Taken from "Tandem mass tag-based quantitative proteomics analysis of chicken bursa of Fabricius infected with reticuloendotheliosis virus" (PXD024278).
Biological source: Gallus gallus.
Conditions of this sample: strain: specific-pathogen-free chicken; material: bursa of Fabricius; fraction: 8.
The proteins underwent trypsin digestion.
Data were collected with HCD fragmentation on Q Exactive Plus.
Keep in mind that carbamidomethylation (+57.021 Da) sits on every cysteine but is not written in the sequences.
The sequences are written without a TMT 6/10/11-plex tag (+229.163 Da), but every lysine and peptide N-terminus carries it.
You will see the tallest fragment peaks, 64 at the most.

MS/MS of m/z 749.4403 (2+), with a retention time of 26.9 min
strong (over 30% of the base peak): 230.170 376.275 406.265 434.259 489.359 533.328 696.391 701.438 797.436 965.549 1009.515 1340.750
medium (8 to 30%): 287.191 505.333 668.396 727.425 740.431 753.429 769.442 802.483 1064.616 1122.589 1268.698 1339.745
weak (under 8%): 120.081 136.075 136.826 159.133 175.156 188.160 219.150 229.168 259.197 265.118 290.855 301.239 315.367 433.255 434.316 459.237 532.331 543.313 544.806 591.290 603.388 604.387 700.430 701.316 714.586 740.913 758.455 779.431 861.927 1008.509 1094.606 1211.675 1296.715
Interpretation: GFVYTPDLK 0.99
PTMs: only the fixed ones
Elemental formula: C66[13C]8H114N12[15N]2O18
Theoretical neutral mass: 1496.8645 Da
Error: +1.1 ppm
Cleavages seen: 8 of 8
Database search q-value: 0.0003
From protein: Fibrillin-1 (FBN1, A0A8V0ZDK1)
Neutral mass: 1496.866 Da
Interpreted peaks: y1 = 376.275, y2 = 489.359, y3 = 604.387, y4 = 701.438, y5 = 802.483, y6 = 965.549, y7 = 1064.616, y8 = 1211.675, b1 = 287.191, b2 = 434.259, b3 = 533.328, b4 = 696.391, b5 = 797.436, b7 = 1009.515, b5-H2O = 779.431, a1 = 259.197, a2 = 406.265, a3 = 505.333, a4 = 668.396, a5 = 769.442, precursor-H2O^2 = 740.431, YT internal = 265.118, immonium F = 120.081, immonium Y = 136.075, intact tag = 230.170